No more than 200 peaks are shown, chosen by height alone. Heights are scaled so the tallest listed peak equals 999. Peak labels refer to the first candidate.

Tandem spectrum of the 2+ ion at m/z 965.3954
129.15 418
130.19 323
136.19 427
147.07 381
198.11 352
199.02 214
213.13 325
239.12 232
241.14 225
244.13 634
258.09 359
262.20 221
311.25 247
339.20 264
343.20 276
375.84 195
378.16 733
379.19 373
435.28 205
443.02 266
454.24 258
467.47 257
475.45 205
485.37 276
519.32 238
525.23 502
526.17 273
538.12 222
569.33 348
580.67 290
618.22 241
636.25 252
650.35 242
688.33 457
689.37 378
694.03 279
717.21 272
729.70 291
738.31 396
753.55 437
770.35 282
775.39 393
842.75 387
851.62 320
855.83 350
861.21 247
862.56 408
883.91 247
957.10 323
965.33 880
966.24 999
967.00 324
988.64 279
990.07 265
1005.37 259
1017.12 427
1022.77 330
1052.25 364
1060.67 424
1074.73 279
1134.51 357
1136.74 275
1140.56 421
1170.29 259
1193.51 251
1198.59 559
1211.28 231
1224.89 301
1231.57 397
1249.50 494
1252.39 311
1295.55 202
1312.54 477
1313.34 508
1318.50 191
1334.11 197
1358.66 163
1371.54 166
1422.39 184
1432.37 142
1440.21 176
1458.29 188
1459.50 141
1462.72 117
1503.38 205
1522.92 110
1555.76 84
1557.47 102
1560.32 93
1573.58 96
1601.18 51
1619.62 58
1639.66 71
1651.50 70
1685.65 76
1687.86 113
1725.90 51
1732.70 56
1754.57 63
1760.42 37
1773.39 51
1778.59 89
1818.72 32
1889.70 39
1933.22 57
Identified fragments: {"129.15": "y1-H2O", "136.19": "Imm-Y", "147.07": "y1", "244.13": "b3", "339.20": "b4-H2O", "378.16": "y3", "454.24": "b5-NH3", "525.23": "y4", "618.22": "b6", "688.33": "y5", "775.39": "y6", "1198.59": "y9", "1295.55": "y10-NH3", "1312.54": "y10", "1573.58": "y12", "1725.90": "y14-H2O"}
Best match: EGGLNM(ox)NFM(ox)ESYFCQK (near certain, 99%)
PTMs: oxidation on M6 and oxidation on M9
Elemental formula: C82H120N20O28S3
Calculated monoisotopic mass: 1928.7743 Da
Precursor error: +1.0 ppm
Backbone bonds with an ion: 9 of 15
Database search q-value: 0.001
Protein: Desmoglein-1 (DSG1, Q02413)

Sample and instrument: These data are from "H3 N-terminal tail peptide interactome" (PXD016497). Sample species: Xenopus laevis. Cleaved with trypsin. Precursors were fragmented using HCD; instrument: Orbitrap Fusion. Fragment m/z values are accurate only to about 0.5.